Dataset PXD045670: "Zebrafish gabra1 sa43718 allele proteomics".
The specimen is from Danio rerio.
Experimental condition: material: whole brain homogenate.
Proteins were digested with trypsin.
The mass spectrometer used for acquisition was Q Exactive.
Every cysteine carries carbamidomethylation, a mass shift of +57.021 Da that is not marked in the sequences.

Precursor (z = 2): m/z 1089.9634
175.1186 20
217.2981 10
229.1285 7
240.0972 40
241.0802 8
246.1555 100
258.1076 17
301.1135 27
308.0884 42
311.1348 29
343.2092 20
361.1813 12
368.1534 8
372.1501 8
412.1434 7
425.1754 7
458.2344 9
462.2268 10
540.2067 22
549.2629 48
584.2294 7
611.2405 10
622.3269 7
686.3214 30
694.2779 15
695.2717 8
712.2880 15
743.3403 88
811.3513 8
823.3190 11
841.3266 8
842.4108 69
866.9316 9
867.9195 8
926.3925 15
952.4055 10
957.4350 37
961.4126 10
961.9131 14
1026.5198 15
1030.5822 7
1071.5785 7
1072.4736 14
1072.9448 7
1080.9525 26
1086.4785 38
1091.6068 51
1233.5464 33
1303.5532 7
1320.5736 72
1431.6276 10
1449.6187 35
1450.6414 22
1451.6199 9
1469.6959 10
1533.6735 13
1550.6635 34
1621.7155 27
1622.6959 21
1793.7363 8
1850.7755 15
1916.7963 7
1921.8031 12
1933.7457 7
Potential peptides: {"EQAGGDATESFEDVGHSTDAR": "99%"}
Modifications: none | Monoisotopic mass: 2177.9097 Da | Explained intensity: 73% | Bond coverage: 18 of 20 | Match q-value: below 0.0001
Fragment matches:
mz,ion
175.1186,y_1
229.1285,y_2-NH3
240.0972,b_2-H2O
241.0802,b_2-NH3
246.1555,y_2
258.1076,b_2
301.1135,int(AGGD)
311.1348,b_3-H2O
361.1813,y_3
368.1534,b_4-H2O
425.1754,b_5-H2O
462.2268,y_4
540.2067,b_6-H2O
549.2629,y_5
611.2405,b_7-H2O
686.3214,y_6
712.2880,b_8-H2O
743.3403,y_7
811.3513,y_15++
841.3266,b_9-H2O
842.4108,y_8
952.4055,y_19-H2O++
957.4350,y_9
961.4126,y_19++
961.9131,y_19++ 13C
1080.9525,precursor-H2O++
1086.4785,y_10
1233.5464,y_11
1303.5532,y_12-NH3
1320.5736,y_12
1431.6276,y_13-H2O
1449.6187,y_13
1550.6635,y_14
1621.7155,y_15
1793.7363,y_17
1850.7755,y_18
1921.8031,y_19
1933.7457,b_19